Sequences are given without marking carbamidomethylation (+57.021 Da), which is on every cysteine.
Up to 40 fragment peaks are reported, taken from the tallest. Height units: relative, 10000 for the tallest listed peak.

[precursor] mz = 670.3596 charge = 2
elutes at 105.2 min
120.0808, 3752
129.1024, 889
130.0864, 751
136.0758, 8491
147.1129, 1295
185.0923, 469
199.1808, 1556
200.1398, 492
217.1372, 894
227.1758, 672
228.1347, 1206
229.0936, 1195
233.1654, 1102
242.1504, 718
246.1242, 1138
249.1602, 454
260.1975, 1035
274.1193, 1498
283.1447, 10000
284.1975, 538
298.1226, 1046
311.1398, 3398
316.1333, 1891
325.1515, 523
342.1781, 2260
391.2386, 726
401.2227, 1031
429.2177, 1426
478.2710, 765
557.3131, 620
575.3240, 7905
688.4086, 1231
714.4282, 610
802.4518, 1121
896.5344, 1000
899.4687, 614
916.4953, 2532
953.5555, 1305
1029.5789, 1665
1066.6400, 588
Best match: YFINNLPSMLK
Posterior probability: 0.99
Elemental formula: C63H98N14O16S; Matched intensity: 81%; Cleavages seen: 9 of 10; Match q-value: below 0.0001; Species: Fusobacterium nucleatum; Measured neutral mass: 1338.705 Da; Residues the ladder does not order: Y1-F2
Labelled peaks: {"y1": 147.1129, "y2": 260.1975, "y3": 391.2386, "y4": 478.2710, "y5": 575.3240, "y6": 688.4086, "y7": 802.4518, "y8": 916.4953, "y9": 1029.5789, "b2": 311.1398, "y1-H2O": 129.1024, "y1-NH3": 130.0864, "y5-H2O": 557.3131, "y8-NH3": 899.4687, "a2": 283.1447, "int. PS": 185.0923, "int. IN-CO": 200.1398, "int. IN": 228.1347, "int. NN": 229.0936, "int. PSM-H2O": 298.1226, "int. PSM": 316.1333, "int. INN": 342.1781, "int. LPSM": 429.2177, "imm F": 120.0808, "imm Y": 136.0758}

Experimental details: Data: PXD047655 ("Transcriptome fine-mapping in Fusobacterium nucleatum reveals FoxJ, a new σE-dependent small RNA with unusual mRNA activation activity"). The sample was prepared from Fusobacterium nucleatum subsp. nucleatum ATCC 23726. Conditions of this sample: strain: ATCC 23726; material: cells; genome: NZ_CP028109.1. Digestion was done with trypsin. The instrument was Orbitrap Fusion, and the fragmentation method was HCD.